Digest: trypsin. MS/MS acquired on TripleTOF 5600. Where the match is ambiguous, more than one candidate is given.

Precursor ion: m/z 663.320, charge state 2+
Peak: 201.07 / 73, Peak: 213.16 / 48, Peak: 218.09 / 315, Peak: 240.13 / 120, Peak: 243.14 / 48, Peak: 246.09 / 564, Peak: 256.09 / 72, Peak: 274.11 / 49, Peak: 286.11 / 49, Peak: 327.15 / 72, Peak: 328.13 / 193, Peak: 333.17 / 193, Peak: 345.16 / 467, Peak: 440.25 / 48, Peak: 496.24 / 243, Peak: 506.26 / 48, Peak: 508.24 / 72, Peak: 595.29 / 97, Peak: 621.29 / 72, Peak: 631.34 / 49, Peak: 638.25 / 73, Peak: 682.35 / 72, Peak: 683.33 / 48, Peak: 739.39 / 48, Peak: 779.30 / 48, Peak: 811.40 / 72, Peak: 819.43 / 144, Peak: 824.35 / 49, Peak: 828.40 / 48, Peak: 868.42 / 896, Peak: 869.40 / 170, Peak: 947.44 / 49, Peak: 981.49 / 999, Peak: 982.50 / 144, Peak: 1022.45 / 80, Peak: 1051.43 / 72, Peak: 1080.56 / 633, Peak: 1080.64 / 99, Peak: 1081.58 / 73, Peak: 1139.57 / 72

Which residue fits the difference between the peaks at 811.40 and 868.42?
With a residue mass of 57.02, glycine (G) matches the gap of 57.02.

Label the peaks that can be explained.
y3 333.17
y4 496.24
y6 682.35
y7 811.40
y8 868.42
y9 981.49
y10 1080.56
b2 246.09
b3 345.16
b3-18 327.15
b3-17 328.13
a2 218.09
int. VI 213.16

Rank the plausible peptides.
NMVIGESVYGEK (0.99)